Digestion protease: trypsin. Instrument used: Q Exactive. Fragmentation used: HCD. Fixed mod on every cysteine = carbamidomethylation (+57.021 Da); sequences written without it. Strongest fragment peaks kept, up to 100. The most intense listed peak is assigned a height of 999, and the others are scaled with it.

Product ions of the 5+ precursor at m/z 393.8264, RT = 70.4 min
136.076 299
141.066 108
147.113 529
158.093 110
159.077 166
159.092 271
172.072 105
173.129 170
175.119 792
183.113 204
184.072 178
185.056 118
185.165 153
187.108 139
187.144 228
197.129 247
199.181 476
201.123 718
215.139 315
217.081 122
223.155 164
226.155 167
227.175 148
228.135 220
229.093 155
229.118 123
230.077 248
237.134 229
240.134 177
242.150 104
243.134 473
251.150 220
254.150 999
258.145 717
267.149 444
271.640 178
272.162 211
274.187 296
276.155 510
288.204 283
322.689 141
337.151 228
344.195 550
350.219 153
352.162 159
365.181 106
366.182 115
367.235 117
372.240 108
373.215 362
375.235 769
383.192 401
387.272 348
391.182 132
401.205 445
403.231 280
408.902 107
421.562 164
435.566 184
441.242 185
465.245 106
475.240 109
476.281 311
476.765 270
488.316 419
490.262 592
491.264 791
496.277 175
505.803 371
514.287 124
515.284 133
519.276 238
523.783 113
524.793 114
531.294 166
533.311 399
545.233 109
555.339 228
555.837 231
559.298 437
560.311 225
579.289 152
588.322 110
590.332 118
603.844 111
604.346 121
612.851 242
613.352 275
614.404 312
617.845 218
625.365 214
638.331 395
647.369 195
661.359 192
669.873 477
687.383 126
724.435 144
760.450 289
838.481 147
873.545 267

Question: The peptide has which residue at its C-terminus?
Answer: Lysine (K)

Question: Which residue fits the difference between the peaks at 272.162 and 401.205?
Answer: The residue matching the gap of 129.043 is glutamate (E), residue mass 129.043.

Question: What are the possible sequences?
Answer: GTIEIINDVHLIKKDEK, very high, 99%

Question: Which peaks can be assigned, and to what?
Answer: 254.150: b3-H2O, 258.145: y2-H2O, 147.113: y1, 276.155: y2, 669.873: y11^2, 401.205: b4, 383.192: b4-H2O, 505.803: y8^2, 760.450: y6, 613.352: y10^2+i, 873.545: y7, 612.851: y10^2, 519.276: y4, 555.837: y9^2+i, 555.339: y9^2, 272.162: b3, 647.369: y5, 661.359: y11-NH3^2, 496.277: b5-H2O, 159.077: b2, 352.162: internal DVH, 350.219: internal VHL, 838.481: y14-H2O^2, 391.182: y3, 514.287: b5, 604.346: y10-NH3^2, 603.844: y10-H2O^2, 141.066: b2-H2O, 408.902: y10^3, 465.245: internal DVHL

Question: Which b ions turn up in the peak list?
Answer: b2, b3, b4 and b5.

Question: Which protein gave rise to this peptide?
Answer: 60S acidic ribosomal protein P0 (NEMVEDRAFT_v1g237425, A7SQ36), residues 150 to 166.

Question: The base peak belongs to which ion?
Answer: m/z 254.150 is labelled b3-H2O, which refers to the first 3 residues (GTI), charge 1+ after loss of water.

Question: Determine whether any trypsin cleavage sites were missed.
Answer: 2 (after K13 and K14).